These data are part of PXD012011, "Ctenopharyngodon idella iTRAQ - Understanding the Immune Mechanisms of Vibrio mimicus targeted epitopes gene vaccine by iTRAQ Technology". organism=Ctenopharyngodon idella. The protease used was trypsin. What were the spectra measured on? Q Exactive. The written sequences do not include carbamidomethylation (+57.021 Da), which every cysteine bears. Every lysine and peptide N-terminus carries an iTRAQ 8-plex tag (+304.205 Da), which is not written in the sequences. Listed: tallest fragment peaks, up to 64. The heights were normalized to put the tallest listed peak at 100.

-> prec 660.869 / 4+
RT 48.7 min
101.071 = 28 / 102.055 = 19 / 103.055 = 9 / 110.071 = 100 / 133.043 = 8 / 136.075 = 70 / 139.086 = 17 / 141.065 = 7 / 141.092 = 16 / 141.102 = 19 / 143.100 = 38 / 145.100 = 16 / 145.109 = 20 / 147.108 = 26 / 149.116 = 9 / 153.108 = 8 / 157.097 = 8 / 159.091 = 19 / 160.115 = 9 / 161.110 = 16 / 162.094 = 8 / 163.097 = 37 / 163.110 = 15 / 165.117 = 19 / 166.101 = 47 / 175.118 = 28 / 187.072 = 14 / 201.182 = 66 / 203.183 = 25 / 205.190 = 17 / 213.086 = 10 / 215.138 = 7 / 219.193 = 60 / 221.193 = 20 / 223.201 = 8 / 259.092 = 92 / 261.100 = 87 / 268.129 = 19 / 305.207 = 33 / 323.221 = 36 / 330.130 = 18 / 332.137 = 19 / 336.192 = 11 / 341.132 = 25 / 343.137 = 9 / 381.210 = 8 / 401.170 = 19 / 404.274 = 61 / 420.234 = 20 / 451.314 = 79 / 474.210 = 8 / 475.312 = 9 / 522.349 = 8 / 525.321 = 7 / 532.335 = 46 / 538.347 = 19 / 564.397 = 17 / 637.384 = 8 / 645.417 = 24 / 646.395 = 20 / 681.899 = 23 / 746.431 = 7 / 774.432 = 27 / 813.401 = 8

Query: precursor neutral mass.
Neutral mass: 2639.447 Da; formula: (m/z − 1.00728) × 4.

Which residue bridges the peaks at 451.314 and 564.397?
Gap: 113.083 | Match: leucine or isoleucine (L/I) | Residue mass: 113.084

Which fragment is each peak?
ion	m/z
immonium Q	101.071
immonium E	102.055
tag ion	305.207
b1	404.274
y1	451.314
y6^2+	525.321
b2	532.335
y2	564.397
y8-H2O^2+	637.384
b3	645.417
y9^2+	681.899
y11^2+	774.432

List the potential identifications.
#1 VQIFDGEGQAELTRPMIK (99%)

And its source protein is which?
Putative complement component c3 (C3.5, A0A3Q9U2V3), residues 209 to 226.